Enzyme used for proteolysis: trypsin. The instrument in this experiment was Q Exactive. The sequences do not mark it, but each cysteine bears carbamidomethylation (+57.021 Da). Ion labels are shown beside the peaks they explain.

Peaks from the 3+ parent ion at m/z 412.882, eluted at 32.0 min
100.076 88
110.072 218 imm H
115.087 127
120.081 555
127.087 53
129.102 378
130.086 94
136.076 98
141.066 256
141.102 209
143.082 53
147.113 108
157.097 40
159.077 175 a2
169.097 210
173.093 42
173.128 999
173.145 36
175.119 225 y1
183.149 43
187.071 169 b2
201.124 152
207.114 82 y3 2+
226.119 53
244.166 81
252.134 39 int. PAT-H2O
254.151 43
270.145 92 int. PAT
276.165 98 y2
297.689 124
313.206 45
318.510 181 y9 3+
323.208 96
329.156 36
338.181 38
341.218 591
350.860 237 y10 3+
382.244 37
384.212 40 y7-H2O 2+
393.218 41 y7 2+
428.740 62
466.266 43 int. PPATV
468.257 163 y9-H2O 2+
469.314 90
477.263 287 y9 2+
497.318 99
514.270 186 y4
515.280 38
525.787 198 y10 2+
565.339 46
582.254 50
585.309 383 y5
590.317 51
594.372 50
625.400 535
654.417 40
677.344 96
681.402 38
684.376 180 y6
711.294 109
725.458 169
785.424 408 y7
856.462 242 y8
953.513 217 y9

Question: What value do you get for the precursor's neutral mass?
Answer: 1235.624 Da, i.e. (m/z − 1.00728) × 3.

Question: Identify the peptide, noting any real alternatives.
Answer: ADPPATVATHTR [very strong]